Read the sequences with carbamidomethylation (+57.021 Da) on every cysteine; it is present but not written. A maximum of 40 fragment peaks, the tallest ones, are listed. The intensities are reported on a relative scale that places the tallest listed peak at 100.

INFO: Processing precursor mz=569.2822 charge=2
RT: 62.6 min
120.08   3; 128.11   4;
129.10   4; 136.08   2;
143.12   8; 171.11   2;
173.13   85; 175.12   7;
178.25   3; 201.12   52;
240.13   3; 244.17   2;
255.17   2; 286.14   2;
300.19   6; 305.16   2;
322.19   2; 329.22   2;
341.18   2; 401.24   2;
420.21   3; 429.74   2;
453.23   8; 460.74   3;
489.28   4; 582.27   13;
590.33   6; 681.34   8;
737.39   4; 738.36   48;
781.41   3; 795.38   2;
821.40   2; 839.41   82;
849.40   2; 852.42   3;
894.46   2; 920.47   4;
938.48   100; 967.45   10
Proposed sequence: GIDDFTGGLSR - 90%
Chemical formula: C48H76N14O18; Precursor mass error: +3.2 ppm; Matched intensity: 10%; Cleavages seen: 6 of 10; Stretches of unproven order: G1-I2, G7-S10
Marked peaks:
- 120.08: imm. F
- 143.12: a2
- 171.11: b2
- 175.12: y1
- 286.14: b3
- 489.28: y5
- 590.33: y6
- 737.39: y7
- 852.42: y8
- 967.45: y9
Likely interfering peptide: TVVTGVEMFR [z=2] - b2 201.12, b3 300.19, y2 322.19, b4 401.24, y3 453.23, y4 582.27, y5 681.34, y6 738.36, y7 839.41, y8 938.48

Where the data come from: Organism: Moorella thermoacetica ATCC 39073. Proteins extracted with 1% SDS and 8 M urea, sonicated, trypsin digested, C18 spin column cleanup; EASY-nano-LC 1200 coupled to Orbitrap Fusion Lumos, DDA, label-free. Conditions of this sample: strain: ATCC 39073. Proteolysis: trypsin. Acquisition details: instrument Orbitrap Fusion Lumos, fragmentation HCD.